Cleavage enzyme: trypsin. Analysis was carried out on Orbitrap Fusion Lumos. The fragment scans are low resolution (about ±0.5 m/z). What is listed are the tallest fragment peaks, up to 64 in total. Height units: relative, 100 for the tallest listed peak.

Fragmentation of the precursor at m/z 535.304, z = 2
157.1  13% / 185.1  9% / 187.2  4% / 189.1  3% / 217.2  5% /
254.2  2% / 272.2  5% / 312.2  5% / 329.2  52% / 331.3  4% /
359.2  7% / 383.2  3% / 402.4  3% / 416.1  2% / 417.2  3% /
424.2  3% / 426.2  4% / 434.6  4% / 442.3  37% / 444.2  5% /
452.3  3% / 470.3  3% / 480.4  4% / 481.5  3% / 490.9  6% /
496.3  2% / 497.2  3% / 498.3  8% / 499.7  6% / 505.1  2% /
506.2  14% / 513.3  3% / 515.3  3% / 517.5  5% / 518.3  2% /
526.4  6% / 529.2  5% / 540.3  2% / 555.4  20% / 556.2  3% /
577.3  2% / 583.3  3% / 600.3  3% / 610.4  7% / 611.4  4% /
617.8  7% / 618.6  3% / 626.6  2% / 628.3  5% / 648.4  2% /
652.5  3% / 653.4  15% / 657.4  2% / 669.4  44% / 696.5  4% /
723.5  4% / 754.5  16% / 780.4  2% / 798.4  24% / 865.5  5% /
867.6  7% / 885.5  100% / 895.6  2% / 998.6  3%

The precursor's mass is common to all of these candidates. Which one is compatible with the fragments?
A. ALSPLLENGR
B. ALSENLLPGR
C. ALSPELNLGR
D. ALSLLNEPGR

(B)

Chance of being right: 99%
Peaks accounted for: [(329.2, "y3"), (442.3, "y4"), (555.4, "y5"), (669.4, "y6"), (798.4, "y7"), (885.5, "y8"), (998.6, "y9"), (185.1, "b2"), (272.2, "b3"), (515.3, "b5"), (628.3, "b6"), (895.6, "b9"), (312.2, "y3-NH3"), (780.4, "y7-H2O"), (254.2, "b3-H2O"), (383.2, "b4-H2O"), (497.2, "b5-H2O"), (498.3, "b5-NH3"), (610.4, "b6-H2O"), (723.5, "b7-H2O"), (600.3, "a6"), (157.1, "a2 or y1-H2O"), (556.2, "y5 13C")]